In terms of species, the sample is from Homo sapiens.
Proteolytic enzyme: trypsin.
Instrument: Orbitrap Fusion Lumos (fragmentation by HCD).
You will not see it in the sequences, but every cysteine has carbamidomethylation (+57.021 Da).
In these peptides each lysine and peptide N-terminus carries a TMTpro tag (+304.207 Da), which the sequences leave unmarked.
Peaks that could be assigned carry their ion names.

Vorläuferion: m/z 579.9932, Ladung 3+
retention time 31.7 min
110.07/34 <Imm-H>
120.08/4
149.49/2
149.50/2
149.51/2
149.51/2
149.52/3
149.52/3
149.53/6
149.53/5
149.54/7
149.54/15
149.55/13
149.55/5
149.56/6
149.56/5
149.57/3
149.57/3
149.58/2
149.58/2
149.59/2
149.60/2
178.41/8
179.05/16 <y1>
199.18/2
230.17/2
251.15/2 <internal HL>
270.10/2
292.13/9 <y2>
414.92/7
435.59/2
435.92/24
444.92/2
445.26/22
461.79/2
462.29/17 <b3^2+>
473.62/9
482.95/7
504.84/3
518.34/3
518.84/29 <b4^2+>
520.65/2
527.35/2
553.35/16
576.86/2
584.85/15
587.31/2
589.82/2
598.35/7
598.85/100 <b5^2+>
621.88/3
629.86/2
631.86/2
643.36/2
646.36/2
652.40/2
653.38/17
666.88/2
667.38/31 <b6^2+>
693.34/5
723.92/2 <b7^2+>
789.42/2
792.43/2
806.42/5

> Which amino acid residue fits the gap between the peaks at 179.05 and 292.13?
Observed difference: 113.08. Matching residue: leucine or isoleucine (L/I). Residue mass: 113.08.

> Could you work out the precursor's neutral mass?
Taking the proton mass 1.00728 off the m/z and then multiplying by 3 gives 1736.958 Da.

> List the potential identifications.
KGEICHLLC, probable, 95%

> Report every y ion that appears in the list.
y1 and y2.

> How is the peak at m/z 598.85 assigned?
You are looking at b5^2+ at m/z 598.85, which corresponds to the first 5 residues (KGEIC), charge 2+.

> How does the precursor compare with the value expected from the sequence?
Compared with the calculated m/z (579.9927), the error amounts to +0.9 ppm.